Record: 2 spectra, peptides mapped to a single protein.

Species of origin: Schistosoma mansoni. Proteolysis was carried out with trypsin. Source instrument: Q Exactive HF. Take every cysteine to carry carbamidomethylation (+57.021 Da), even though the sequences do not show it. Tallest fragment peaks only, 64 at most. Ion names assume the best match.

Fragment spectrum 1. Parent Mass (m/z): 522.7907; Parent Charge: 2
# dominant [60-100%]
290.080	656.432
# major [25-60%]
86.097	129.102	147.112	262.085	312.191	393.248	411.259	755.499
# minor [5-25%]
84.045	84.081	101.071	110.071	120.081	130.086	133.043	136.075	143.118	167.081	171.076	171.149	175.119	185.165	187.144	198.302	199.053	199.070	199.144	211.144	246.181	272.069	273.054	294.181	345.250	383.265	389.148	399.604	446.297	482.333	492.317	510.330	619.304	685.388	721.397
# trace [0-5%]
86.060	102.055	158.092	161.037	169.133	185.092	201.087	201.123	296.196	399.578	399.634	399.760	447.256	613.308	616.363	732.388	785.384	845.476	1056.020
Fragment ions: 147.112 y1, 246.181 y2, 345.250 y3, 446.297 y4, 656.432 y6, 755.499 y7, 290.080 b2, 389.148 b3, 129.102 y1-18, 130.086 y1-17, 272.069 b2-18, 133.043 a1, 262.085 a2, 201.123 int(TV), 211.144 int(PL), 294.181 int(PLT-18), 312.191 int(PLT), 411.259 int(VPLT), 510.330 int(PLTVV), 84.045 immonium E-18, 84.081 immonium K-17, 86.097 immonium L/I, 102.055 immonium E
What it could be:
1. CEVPLTVVK (prob. 99%)
Looks chimeric with: VVLIGDSGVGK, 2+, precursor 522.31. Ions: 199.144 b2, 447.256 y5, 482.333 b5, 619.304 y7, 732.388 y8, 845.476 y9

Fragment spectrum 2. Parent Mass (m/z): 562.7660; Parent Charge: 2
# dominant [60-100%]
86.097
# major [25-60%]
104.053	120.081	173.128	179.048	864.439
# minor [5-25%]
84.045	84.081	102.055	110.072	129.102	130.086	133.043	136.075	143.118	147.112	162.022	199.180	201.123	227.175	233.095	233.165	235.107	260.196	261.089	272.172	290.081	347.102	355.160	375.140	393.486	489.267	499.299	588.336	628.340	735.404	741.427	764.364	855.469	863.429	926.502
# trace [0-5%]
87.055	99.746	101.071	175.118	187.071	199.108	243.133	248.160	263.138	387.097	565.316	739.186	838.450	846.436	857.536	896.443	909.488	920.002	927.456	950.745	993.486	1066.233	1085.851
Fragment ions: 147.112 y1, 260.196 y2, 489.267 y4, 588.336 y5, 735.404 y6, 864.439 y7, 993.486 y8, 261.089 b2, 129.102 y1-18, 130.086 y1-17, 846.436 y7-18, 233.095 a2, 84.045 immonium E-18, 84.081 immonium K-17, 86.097 immonium L/I, 87.055 immonium N, 102.055 immonium E, 104.053 immonium M, 120.081 immonium F
What it could be:
1. MEEFVNDLK (prob. 99%)

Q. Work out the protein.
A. arginine--tRNA ligase (A0A3Q0KM63).

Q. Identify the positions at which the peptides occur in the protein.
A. MEEFVNDLK (145-153), CEVPLTVVK (172-180).

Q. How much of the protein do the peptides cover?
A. Residues covered: 18; residues in the protein: 462; coverage: 4%.